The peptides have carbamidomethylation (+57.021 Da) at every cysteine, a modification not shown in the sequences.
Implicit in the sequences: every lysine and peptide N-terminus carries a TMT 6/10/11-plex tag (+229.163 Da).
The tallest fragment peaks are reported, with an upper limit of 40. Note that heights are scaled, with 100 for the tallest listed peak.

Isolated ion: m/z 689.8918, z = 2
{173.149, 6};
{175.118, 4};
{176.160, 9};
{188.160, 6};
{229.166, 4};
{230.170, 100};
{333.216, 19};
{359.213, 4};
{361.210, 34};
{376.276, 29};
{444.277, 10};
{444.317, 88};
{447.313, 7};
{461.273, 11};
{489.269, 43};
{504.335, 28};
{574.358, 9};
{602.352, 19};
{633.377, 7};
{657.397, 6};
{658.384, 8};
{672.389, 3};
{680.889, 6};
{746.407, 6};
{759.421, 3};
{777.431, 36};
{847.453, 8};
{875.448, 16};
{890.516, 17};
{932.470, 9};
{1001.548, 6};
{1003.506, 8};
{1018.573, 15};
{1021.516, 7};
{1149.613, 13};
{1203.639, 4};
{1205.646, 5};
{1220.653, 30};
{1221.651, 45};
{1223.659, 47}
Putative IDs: {"MQLSGEGAK": "99%"}
PTMs: only the fixed ones
Share of listed intensity explained: 60%
Backbone bonds with an ion: 7 of 8
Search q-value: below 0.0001
Protein's organism: Rattus norvegicus
Precursor neutral mass: 1377.769 Da
Residues whose order the peaks leave open: S4-G5
Annotated peaks: 376.276 [y1], 447.313 [y2], 504.335 [y3], 633.377 [y4], 777.431 [y6], 890.516 [y7], 1018.573 [y8], 361.210 [b1], 489.269 [b2], 602.352 [b3], 746.407 [b5], 875.448 [b6], 932.470 [b7], 1003.506 [b8], 672.389 [y5-H2O], 759.421 [y6-H2O], 1001.548 [y8-NH3], 333.216 [a1], 461.273 [a2], 574.358 [a3], 847.453 [a6], 680.889 [p-H2O^2], 230.170 [cleaved tag]

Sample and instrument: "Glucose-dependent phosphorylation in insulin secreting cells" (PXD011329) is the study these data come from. The sample was prepared from Rattus norvegicus. Sample details: strain: INS-1E; material: cell lysate; medium: Krebs-Ringer bicarbonate HEPES buffer; multiplexed conditions: high glucose 16.7 mM and low glucose 2.5 mM at 5, 30 and 60 min. Protein cleavage by trypsin. The instrument used was LTQ Orbitrap Elite.